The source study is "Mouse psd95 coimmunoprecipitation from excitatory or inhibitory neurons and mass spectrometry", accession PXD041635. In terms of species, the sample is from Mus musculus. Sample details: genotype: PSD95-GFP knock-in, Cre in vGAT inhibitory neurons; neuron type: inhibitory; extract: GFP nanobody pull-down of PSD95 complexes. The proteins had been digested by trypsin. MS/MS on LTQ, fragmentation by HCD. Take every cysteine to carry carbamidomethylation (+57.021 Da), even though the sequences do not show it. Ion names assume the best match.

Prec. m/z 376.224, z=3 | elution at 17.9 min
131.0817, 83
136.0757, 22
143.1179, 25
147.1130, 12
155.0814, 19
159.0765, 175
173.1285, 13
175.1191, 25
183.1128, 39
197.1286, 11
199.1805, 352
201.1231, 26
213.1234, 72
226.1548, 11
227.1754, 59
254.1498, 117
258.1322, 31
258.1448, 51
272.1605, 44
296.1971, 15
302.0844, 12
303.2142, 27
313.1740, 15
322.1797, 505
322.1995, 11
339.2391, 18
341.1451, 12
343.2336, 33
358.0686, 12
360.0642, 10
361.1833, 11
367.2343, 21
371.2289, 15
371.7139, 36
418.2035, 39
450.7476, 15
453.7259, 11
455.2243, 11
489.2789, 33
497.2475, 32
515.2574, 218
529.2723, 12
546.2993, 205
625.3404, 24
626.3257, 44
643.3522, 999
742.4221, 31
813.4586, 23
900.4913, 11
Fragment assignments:
147.1130  y1
303.2142  y2
489.2789  y4
546.2993  y5
643.3522  y6
322.1797  y6^2
742.4221  y7
371.7139  y7^2
813.4586  y8
900.4913  y9
450.7476  y9^2
227.1754  b2
529.2723  y5-NH3
625.3404  y6-H2O
626.3257  y6-NH3
313.1740  y6-H2O^2
296.1971  b3-H2O
367.2343  b4-H2O
199.1805  a2
131.0817  SA-CO internal
155.0814  PG internal
159.0765  SA internal
173.1285  LS-CO internal
183.1128  LS-H2O internal
197.1286  VP internal
201.1231  LS internal
254.1498  VPG internal
258.1448  SAV internal
272.1605  LSA internal
341.1451  PGGE internal
371.2289  LSAV internal
497.2475  PGGER internal
Best hit: LLSAVPGGERK
Match probability: 99%
Alternatives: -
Chemical formula: C49H87N15O15
Backbone bonds with an ion: 8 of 10
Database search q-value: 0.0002
Taxon: Mus musculus
Precursor neutral mass: 1125.650 Da